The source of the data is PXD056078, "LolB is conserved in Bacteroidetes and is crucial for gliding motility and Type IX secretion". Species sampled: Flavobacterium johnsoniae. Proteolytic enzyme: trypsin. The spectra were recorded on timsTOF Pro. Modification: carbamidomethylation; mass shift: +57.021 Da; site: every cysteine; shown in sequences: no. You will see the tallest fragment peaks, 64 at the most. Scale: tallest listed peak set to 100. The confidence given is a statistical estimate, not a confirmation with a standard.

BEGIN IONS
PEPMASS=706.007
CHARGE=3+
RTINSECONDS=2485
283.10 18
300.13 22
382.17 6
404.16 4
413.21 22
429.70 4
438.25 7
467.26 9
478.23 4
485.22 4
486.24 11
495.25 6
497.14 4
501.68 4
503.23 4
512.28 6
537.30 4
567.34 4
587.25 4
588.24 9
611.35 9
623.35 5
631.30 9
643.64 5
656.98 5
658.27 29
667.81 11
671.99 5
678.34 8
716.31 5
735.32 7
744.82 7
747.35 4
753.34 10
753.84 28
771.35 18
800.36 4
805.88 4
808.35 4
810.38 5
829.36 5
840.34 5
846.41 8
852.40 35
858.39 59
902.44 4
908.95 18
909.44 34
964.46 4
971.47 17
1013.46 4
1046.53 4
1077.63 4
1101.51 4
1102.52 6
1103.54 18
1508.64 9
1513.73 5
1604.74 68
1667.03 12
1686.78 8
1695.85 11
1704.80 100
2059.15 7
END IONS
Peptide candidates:
#1 NGQIVVGNTMMLSLACDHR: secure
PTMs: only the fixed ones; Elemental formula: C86H146N28O28S3; Calculated mass: 2115.0023 Da; Neutral mass: 2114.999 Da; Stretches of unproven order: N1-Q3, G7-N8, T9-M10, A15-R19
What each peak is:
| m/z | ion |
|---|---|
| 283.10 | b3-NH3 |
| 300.13 | b3 |
| 413.21 | b4 |
| 429.70 | y7(2+) |
| 486.24 | y8(2+) |
| 495.25 | b5-NH3 |
| 512.28 | b5 |
| 611.35 | b6 |
| 658.27 | y5 |
| 667.81 | y11(2+) |
| 716.31 | y12-NH3(2+) |
| 744.82 | y13-NH3(2+) |
| 753.34 | y13(2+) |
| 771.35 | y6 |
| 852.40 | y15(2+) |
| 858.39 | y7 |
| 908.95 | y16(2+) |
| 964.46 | y17-NH3(2+) |
| 971.47 | y8 |
| 1102.52 | y9 |
| 1604.74 | y14 |
| 1686.78 | y15-NH3 |